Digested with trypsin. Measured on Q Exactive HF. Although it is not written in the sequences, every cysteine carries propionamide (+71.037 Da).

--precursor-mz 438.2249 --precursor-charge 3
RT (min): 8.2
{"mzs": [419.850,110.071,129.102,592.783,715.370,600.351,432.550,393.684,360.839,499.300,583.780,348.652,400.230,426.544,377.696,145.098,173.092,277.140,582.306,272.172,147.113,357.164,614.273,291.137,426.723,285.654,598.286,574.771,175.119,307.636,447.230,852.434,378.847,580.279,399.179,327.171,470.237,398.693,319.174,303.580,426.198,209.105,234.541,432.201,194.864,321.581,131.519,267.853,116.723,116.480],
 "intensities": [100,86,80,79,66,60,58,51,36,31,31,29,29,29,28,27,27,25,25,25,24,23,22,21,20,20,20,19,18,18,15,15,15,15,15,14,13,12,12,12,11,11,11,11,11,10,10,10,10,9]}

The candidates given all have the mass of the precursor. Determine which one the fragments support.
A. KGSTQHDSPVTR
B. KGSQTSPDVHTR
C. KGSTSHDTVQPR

The answer is KGSTSHDTVQPR, option C. Matched b and y ion counts: 3 for A, 2 for B and 12 for C.

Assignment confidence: very strong
Peak assignments:
110.071  H immonium
592.783  y11^2+
715.370  y6
600.351  y5
432.550  parent-NH3^3+
499.300  y4
583.780  y11-H2O^2+
348.652  b7-NH3^2+
400.230  y3
272.172  y2
357.164  b7^2+
291.137  b6-NH3^2+
426.723  y7^2+
598.286  b6
175.119  y1
852.434  y7
580.279  b6-H2O
399.179  b8-NH3^2+
470.237  y8^2+